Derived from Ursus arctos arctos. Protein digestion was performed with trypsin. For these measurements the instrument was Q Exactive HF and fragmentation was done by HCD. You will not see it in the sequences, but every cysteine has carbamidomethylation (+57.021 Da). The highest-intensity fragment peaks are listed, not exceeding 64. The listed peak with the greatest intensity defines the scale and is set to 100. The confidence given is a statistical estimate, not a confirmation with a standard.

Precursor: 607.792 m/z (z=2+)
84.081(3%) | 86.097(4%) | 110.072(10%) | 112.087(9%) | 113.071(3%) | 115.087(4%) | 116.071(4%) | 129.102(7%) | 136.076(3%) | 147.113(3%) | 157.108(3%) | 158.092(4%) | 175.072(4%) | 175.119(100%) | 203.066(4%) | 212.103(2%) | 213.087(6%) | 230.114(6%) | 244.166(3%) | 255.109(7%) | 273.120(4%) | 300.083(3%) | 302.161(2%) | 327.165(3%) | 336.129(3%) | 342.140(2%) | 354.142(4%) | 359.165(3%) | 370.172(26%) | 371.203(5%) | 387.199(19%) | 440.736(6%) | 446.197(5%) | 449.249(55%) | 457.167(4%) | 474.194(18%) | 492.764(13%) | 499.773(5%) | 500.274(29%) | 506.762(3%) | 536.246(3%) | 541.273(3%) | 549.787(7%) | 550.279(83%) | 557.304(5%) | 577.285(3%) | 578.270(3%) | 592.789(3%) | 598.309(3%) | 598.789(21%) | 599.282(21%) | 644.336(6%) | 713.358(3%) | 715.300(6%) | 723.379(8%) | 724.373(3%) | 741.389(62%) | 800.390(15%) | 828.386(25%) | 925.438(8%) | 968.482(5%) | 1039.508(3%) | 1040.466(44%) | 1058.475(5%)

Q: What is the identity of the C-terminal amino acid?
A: R = arginine.

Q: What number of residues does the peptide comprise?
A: 11 residues in total.

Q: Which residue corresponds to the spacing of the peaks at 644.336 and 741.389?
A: The difference is 97.053, which corresponds to proline (P), residue mass 97.053.

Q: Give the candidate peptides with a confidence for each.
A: DSN(deam)RPSGIPDR - confident, 99%

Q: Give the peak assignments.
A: 86.097 imm(L/I), 112.087 imm(R-NH3), 157.108 y1-H2O, 158.092 y1-NH3, 175.072 a2, 175.119 y1, 203.066 b2, 213.087 internal-PD, 273.120 y2-NH3, 300.083 b3-H2O, 359.165 internal-SN(deam)R, 370.172 y3-NH3, 387.199 y3, 440.736 y8-NH3 2+, 446.197 a4, 449.249 y8 2+, 457.167 b4-NH3, 474.194 b4, 506.762 y9 2+, 541.273 y10-H2O 2+, 550.279 y10 2+, 557.304 y5, 598.789 p-H2O 2+, 599.282 p-NH3 2+, 644.336 y6, 715.300 b7, 723.379 y7-H2O, 741.389 y7, 800.390 a8, 828.386 b8, 925.438 b9, 1040.466 b10

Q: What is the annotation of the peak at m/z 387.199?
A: m/z 387.199 corresponds to y3, i.e. the last 3 residues (PDR), charge 1+.

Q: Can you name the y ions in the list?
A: y1, y3, y5, y6, y7, y8, y9 and y10.

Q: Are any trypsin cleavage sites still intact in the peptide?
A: None were missed.